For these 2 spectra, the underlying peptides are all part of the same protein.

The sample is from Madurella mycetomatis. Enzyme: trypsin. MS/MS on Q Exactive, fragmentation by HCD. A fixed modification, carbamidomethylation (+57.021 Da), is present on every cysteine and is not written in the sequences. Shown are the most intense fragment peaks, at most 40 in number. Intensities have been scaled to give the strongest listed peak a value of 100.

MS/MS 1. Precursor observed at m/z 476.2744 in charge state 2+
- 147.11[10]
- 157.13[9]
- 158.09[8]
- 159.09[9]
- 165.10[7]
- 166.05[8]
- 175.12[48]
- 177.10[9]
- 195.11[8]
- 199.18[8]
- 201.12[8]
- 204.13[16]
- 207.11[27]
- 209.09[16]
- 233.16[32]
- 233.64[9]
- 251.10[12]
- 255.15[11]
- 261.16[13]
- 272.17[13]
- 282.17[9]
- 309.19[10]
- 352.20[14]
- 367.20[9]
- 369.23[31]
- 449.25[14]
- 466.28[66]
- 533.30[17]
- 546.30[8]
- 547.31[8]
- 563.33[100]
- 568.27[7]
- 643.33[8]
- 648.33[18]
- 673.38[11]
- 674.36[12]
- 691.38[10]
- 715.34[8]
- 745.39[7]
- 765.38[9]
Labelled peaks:
158.09: y1-NH3+
175.12: y1+
195.11: internal-PP
233.16: a2+
233.64: y4++
255.15: y2-NH3+
261.16: b2+
272.17: y2+
282.17: y5++
352.20: y3-NH3+
369.23: y3+
449.25: y4-NH3+
466.28: y4+
546.30: y5-NH3+
563.33: y5+
674.36: y6-NH3+
691.38: y6+
First choice: IFQPPPPR
Match probability: 0.99

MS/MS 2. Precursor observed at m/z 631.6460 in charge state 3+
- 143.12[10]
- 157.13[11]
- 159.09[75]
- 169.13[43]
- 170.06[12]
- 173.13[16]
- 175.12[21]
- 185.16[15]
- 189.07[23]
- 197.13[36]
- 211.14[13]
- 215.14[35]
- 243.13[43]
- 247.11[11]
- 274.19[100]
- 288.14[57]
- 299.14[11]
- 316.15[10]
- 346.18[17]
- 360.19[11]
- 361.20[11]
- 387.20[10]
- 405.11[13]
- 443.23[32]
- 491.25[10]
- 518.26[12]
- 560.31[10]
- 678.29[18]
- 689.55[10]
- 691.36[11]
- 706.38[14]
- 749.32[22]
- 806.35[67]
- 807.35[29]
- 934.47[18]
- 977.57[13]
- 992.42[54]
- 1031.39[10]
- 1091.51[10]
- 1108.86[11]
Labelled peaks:
159.09: immonium W
169.13: internal-VP-CO
175.12: y1+
197.13: internal-VP
215.14: a2+
243.13: b2+
274.19: y2+
360.19: internal-PVY
387.20: internal-TVW
405.11: internal-CED
518.26: y4+
560.31: internal-PVYTV
678.29: y5+
749.32: y6+
806.35: y7+
992.42: y8+
1091.51: y9+
First choice: LEVPVYTVWGACEDVR
Match probability: 0.99

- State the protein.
  Uncharacterized protein (MMYC01_200092, A0A150ASM1).

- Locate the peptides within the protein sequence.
  LEVPVYTVWGACEDVR (130-145), IFQPPPPR (577-584).

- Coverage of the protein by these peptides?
  24 of 669 residues (4%).